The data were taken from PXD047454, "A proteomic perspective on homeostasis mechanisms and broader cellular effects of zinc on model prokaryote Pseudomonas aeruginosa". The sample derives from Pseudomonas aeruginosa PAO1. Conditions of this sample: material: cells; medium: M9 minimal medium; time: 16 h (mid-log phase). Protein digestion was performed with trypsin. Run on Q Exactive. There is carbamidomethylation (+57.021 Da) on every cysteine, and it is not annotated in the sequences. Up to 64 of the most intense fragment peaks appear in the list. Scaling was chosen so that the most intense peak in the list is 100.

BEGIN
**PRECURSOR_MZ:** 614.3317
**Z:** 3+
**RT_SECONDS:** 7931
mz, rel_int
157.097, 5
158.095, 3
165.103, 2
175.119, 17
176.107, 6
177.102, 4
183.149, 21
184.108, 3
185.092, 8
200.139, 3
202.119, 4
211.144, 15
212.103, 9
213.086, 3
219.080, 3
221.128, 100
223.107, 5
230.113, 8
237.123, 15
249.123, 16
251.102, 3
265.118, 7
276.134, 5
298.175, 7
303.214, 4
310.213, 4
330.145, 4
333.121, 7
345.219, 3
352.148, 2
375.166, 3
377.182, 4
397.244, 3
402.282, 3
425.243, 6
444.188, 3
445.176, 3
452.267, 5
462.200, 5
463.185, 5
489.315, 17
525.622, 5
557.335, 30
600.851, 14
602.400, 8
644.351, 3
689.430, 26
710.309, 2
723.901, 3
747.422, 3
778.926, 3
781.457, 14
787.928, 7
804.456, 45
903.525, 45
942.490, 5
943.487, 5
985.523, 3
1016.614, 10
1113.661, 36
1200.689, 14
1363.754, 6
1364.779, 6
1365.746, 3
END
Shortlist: {"TFQTYSPIVDSLSVKR": "99%"}
Molecular formula: C83H133N21O26; Theoretical neutral mass: 1839.9731 Da; Precursor error: +0.1 ppm; Matched intensity: 84%; Observed mass: 1839.973 Da; Residues the ladder does not order: T1-F2
Ions assigned:
221.128 a2
903.525 y8
804.456 y7
1113.661 y10
557.335 y10(2+)
689.430 y6
183.149 PI-CO internal
489.315 y4
175.119 y1
249.123 b2
211.144 PI internal
237.123 TY-CO internal
1200.689 y11
600.851 y11(2+)
1016.614 y9
212.103 QT-H2O internal
185.092 SP internal
230.113 QT internal
602.400 y5
265.118 TY internal
787.928 y14-H2O(2+)
298.175 SPI internal
1363.754 y12
425.243 PIVD internal
452.267 y8(2+)
276.134 FQ internal
157.097 SP-CO internal
223.107 YS-CO internal
310.213 PIV internal
377.182 b3
303.214 y2
202.119 QT-CO internal
397.244 SPIV internal
345.219 y6(2+)
402.282 y3
158.095 y1-NH3
251.102 YS internal
723.901 y13-H2O(2+)
352.148 TYS internal
710.309 b6-H2O